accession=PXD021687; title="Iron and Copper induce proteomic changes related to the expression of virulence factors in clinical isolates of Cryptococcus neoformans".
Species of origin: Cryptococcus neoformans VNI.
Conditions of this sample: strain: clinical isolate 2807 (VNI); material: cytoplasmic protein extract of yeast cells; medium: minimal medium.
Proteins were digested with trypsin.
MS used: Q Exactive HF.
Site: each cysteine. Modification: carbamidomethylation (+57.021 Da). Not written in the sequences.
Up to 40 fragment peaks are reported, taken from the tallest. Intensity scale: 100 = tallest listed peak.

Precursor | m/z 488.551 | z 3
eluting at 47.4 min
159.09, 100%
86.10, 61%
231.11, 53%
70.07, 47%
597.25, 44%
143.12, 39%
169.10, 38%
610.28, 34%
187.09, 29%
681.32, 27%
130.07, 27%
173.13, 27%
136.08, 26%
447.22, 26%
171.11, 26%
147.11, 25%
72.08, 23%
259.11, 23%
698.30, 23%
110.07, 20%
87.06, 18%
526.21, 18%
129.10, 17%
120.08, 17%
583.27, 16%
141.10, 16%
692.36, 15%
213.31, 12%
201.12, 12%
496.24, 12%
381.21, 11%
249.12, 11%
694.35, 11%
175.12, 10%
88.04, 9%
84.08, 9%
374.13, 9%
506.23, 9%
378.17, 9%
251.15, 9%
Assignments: y1 +K (147.11), y4 +GNE (447.22), y5 +Y (610.28), y6 +A (681.32), b2 +HI (251.15), b4 +DC (526.21), b5 +A (597.25), y1-H2O (129.10), y3-NH3^2 (187.09), immonium K-NH3 (84.08), immonium L/I (86.10), immonium N (87.06), immonium D (88.04), immonium H (110.07), immonium Y (136.08), immonium W (159.09)
Plausible peptides:
1. HIDCAWAYGNEK, probability 99%
Mods: only the fixed ones; Theoretical neutral mass: 1462.6299 Da; Explained intensity: 49%; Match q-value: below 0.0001; Taxon: Cryptococcus neoformans; Observed mass: 1462.631 Da; Stretches of unproven order: H1-I2, D3-C4, G9-E11